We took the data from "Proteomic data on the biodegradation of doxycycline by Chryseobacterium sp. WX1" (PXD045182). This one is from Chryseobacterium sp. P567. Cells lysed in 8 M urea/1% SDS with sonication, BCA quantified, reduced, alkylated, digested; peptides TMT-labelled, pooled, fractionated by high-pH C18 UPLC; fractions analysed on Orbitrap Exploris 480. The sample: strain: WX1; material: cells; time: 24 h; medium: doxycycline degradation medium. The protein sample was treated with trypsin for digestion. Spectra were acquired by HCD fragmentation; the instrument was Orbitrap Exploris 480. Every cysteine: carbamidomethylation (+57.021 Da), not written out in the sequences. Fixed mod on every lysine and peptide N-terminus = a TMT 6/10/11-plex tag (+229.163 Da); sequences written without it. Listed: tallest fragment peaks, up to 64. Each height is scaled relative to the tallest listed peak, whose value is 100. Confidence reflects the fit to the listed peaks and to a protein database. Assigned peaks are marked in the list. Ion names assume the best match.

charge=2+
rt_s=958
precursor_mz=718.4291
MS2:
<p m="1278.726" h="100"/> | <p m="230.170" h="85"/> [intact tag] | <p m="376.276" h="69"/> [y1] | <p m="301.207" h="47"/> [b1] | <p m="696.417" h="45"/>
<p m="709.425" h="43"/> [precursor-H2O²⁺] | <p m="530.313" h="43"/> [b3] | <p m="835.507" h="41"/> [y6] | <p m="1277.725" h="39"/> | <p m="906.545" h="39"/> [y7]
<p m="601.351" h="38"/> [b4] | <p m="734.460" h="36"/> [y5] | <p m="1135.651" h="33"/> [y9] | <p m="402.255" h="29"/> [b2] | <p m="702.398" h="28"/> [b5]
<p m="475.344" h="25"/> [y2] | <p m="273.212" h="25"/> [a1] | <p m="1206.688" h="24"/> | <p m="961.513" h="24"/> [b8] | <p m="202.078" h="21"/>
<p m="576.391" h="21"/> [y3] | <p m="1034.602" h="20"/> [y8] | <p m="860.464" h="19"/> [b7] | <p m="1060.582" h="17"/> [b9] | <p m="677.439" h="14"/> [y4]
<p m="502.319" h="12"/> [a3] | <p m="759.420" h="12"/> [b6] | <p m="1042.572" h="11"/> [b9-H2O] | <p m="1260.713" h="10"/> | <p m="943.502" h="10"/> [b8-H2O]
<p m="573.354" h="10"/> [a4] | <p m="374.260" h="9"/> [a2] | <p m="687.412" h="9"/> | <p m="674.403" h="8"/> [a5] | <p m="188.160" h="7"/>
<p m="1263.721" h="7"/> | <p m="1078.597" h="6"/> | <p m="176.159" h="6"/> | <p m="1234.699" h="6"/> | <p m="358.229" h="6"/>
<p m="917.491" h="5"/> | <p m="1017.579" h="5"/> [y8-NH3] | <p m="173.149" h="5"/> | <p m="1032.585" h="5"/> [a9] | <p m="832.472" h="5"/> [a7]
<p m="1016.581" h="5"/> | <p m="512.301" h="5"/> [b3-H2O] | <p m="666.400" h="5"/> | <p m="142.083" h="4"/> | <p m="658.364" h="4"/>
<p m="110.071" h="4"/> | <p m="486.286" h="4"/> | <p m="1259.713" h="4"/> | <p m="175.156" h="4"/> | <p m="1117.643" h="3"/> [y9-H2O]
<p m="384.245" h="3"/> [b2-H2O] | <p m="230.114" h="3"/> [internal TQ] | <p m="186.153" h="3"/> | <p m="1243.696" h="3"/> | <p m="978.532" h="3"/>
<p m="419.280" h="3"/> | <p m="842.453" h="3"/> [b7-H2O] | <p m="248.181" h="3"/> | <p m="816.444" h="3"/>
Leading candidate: ATQATGTTVK [very high, 99%]
Elemental formula: C56[13C]8H112N14[15N]2O20
Precursor error: -0.8 ppm
Explained intensity: 70%
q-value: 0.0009
Measured neutral mass: 1434.844 Da